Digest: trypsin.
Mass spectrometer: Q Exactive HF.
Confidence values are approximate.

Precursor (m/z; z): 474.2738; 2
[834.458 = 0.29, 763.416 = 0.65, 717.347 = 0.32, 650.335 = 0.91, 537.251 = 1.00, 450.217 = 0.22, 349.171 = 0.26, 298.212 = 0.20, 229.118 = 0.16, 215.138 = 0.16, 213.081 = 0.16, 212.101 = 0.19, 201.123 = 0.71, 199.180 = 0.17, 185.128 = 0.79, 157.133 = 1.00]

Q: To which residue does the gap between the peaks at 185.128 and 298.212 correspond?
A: The step is 113.084; leucine or isoleucine (L/I) has residue mass 113.084 and matches it.

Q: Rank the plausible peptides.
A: LALLSTSDK, confident

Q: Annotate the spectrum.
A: 157.133 is a2, 185.128 is b2, 201.123 is int. LS, 298.212 is b3, 349.171 is y3, 450.217 is y4, 537.251 is y5, 650.335 is y6, 763.416 is y7, 834.458 is y8

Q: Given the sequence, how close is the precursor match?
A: The expected m/z is 474.2740, making the error -0.5 ppm.

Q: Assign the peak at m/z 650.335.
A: The peak at m/z 650.335 is y6: the last 6 residues (LSTSDK), charge 1+.